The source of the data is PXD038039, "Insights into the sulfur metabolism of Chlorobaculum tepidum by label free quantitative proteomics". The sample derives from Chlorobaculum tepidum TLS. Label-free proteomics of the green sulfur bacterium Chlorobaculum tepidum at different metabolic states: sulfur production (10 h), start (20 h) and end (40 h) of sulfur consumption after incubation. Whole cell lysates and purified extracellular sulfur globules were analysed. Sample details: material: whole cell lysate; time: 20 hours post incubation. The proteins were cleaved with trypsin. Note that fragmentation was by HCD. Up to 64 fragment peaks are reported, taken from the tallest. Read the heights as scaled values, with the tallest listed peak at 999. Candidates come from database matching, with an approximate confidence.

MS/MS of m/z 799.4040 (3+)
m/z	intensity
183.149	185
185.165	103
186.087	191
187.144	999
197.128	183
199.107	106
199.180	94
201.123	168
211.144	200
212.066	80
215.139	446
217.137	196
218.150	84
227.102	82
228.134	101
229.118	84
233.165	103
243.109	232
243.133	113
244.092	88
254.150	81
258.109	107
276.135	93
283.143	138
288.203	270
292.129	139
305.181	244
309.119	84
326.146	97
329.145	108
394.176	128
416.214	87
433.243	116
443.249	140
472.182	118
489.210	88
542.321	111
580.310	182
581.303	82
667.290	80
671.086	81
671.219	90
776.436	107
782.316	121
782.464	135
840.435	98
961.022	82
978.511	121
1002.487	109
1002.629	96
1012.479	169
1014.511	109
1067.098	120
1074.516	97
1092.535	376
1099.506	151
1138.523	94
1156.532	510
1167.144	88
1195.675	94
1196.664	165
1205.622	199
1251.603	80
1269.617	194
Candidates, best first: {"TILDVSGAEQLLGSGDM(+15.99)LFQSAK": "99%"}
Modifications: oxidation on M17
Molecular formula: C103H170N26O37S
Precursor mass error: -1.6 ppm
Matched intensity: 53%
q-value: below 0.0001
Protein match: DNA translocase FtsK (ftsK, Q8KBK0)
Order not shown by the fragments: T1-I2, L3-D4, S6-Q10, G15-D16, M17-L18, A22-K23
Ions assigned: 218.15 [y2], 305.18 [y3], 433.24 [y4], 580.31 [y5], 840.44 [y7], 1012.48 [y9], 1099.51 [y10], 1156.53 [y11], 1269.62 [y12], 215.14 [b2], 443.25 [b4], 542.32 [b5], 1014.51 [b10], 201.12 [y2-NH3], 416.21 [y4-NH3], 776.44 [y7-CH4SO], 1092.54 [y11-CH4SO], 1138.52 [y11-H2O], 1205.62 [y12-CH4SO], 1251.60 [y12-H2O], 197.13 [b2-H2O], 187.14 [a2], 229.12 [internal LD], 258.11 [internal EQ], 276.14 [internal FQ], 329.15 [internal AEQ]